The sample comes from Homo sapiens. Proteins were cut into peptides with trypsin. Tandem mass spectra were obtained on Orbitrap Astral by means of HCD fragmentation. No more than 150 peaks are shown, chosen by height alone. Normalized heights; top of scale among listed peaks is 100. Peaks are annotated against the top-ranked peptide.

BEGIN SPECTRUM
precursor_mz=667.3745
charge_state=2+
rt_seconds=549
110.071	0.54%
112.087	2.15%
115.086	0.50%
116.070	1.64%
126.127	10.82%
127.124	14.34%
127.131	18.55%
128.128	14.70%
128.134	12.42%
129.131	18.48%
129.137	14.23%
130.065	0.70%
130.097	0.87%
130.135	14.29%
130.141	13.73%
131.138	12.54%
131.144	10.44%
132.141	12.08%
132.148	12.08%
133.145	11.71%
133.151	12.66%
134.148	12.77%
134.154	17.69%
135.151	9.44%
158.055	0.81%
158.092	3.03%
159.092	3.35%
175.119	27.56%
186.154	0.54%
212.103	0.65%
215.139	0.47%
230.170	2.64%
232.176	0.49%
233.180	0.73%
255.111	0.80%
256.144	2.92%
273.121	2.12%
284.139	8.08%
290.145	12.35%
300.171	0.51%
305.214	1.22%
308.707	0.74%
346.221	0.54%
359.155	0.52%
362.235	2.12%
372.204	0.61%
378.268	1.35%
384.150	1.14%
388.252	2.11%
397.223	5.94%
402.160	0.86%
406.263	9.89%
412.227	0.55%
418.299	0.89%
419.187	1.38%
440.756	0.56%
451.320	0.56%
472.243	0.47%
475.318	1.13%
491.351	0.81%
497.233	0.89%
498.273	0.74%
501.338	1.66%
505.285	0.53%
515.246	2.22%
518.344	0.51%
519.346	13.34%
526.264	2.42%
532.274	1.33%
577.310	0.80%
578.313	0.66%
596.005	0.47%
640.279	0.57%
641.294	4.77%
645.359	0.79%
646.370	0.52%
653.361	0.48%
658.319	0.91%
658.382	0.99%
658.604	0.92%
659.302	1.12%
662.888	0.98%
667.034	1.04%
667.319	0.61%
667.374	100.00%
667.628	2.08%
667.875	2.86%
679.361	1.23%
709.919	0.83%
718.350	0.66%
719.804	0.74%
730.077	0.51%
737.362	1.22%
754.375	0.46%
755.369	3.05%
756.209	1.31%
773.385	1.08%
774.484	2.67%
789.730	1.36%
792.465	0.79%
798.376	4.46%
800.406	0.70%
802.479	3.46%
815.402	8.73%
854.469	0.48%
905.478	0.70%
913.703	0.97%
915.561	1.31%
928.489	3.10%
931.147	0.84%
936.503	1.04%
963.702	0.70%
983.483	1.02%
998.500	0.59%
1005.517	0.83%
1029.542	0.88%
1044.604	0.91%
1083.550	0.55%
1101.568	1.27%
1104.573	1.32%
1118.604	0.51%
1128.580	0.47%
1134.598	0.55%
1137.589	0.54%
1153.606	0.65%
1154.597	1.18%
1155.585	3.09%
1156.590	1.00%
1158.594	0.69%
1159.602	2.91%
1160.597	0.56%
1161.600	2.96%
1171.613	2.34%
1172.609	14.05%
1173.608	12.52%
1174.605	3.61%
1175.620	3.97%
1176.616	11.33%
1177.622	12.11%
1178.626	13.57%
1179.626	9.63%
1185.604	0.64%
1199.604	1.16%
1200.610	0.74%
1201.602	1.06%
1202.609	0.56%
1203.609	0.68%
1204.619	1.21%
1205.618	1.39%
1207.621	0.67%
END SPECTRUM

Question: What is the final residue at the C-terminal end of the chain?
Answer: R = arginine.

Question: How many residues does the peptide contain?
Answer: Residues: 8.

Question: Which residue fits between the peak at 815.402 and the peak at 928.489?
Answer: For a gap of 113.087, the match is leucine or isoleucine (L/I), with residue mass 113.084.

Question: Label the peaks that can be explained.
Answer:
175.119: y1 +R
290.145: y2 +D
419.187: y3 +E
532.274: y4 +L
718.350: y5 +W
815.402: y6 +P
928.489: y7 +I
406.263: b1 +(+304.21)-T
519.346: b2 +I
802.479: b4 +PW
915.561: b5 +L
1044.604: b6 +E
158.092: y1-NH3
273.121: y2-NH3
402.160: y3-NH3
515.246: y4-NH3
798.376: y6-NH3
501.338: b2-H2O
378.268: a1
491.351: a2
774.484: a4
667.374: precursor²⁺
256.144: int PW-CO
284.139: int PW
300.171: int WL
397.223: int IPW
526.264: int PWLE
641.294: int PWLED
112.087: imm(R-NH3)
159.092: imm(W)
305.214: whole tag
126.127: reporter ion
127.124: reporter ion
127.131: reporter ion
128.128: reporter ion
128.134: reporter ion
129.131: reporter ion
129.137: reporter ion
130.135: reporter ion
130.141: reporter ion
131.138: reporter ion
131.144: reporter ion
132.141: reporter ion
132.148: reporter ion
133.145: reporter ion
133.151: reporter ion
134.148: reporter ion
134.154: reporter ion
135.151: reporter ion
667.875: precursor²⁺+i

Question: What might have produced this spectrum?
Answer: (+304.21)-TIPWLEDR
Est. probability: 99%
Competing matches: none found